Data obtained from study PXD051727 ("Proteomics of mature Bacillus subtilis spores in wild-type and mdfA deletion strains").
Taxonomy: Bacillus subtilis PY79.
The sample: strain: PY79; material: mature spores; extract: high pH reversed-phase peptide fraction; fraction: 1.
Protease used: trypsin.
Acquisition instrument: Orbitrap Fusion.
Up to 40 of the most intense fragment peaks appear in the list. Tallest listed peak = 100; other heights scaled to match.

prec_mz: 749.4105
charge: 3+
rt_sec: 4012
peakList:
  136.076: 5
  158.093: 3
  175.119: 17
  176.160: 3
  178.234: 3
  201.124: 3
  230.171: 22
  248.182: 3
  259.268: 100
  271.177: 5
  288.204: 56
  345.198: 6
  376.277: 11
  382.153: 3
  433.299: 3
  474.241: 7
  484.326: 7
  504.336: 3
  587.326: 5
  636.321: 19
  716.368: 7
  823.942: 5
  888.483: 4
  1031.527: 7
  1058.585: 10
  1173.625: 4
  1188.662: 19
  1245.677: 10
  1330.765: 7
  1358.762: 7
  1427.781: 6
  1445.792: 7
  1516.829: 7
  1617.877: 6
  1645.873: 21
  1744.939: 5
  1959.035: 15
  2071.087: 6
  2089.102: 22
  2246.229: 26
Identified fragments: y1+ at 175.12; y2+ at 288.20; y8+ at 888.48; y10+ at 1058.59; y11+ at 1173.63; b1+ at 345.20; b2+ at 474.24; b3+ at 587.33; b4+ at 716.37; b6+ at 1188.66; b7+ at 1245.68; b8+ at 1358.76; b9+ at 1445.79; b10+ at 1516.83; b11+ at 1645.87; b12+ at 1744.94; b14+ at 1959.04; y1-NH3+ at 158.09; y2-NH3+ at 271.18; b9-H2O+ at 1427.78; a8+ at 1330.77; a11+ at 1617.88; parent+ at 2246.23; int(IS) at 201.12; intact tag at 230.17
Possible peptides:
- [+229.1629]-DELEK[+229.1629]DGISAEVVDLR (confidence 0.99)
Mods: a TMT 6/10/11-plex tag on the N-terminus and a TMT 6/10/11-plex tag on K5
Intensity explained: 59%
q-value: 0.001
Species: Bacillus subtilis
Observed mass: 2245.210 Da
Cleavage: one end was not made by the enzyme